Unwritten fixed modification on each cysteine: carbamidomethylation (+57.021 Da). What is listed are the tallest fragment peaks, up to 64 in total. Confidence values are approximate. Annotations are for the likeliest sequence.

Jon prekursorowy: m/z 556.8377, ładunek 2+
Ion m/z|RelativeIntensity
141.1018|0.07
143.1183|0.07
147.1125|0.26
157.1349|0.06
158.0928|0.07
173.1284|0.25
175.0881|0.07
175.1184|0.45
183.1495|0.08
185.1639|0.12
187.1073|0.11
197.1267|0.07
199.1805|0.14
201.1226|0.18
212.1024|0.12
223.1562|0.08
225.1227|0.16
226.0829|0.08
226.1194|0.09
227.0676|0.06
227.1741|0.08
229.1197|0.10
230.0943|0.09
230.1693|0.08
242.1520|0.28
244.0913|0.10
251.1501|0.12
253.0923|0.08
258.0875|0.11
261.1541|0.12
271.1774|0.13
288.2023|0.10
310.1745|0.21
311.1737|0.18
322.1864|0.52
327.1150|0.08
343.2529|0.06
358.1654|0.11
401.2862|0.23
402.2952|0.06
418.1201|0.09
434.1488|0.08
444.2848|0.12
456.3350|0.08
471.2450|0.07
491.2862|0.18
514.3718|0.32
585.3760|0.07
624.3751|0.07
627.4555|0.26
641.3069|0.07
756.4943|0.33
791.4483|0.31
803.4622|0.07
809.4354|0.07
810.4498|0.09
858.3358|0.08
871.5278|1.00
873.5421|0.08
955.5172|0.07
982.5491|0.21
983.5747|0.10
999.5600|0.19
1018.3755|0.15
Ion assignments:
| m/z | ion |
|---|---|
| 175.1184 | y1 +R |
| 288.2023 | y2 +L |
| 401.2862 | y3 +L |
| 514.3718 | y4 +I |
| 627.4555 | y5 +I |
| 756.4943 | y6 +E |
| 871.5278 | y7 +D |
| 242.1520 | b2 +IQ |
| 158.0928 | y1-NH3 |
| 271.1774 | y2-NH3 |
| 982.5491 | y8-NH3 |
| 491.2862 | y8-H2O^2+ |
| 225.1227 | b2-NH3 |
| 471.2450 | int(DEII) |
Call: IQDEIILLR
Estimated probability: 0.99
Calculated monoisotopic mass: 1111.6601 Da | Precursor error: +0.7 ppm | Backbone bonds with an ion: 7 of 8 | Taxon: Homo sapiens | Neutral mass: 1111.661 Da | Order not shown by the fragments: I1-Q2

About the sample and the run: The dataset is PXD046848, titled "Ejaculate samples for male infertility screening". The sample derives from Homo sapiens. Sample details: material: spermatozoa; clinical group: healthy normozoospermic fertile. enzyme=trypsin. The measurements were made on Q Exactive HF.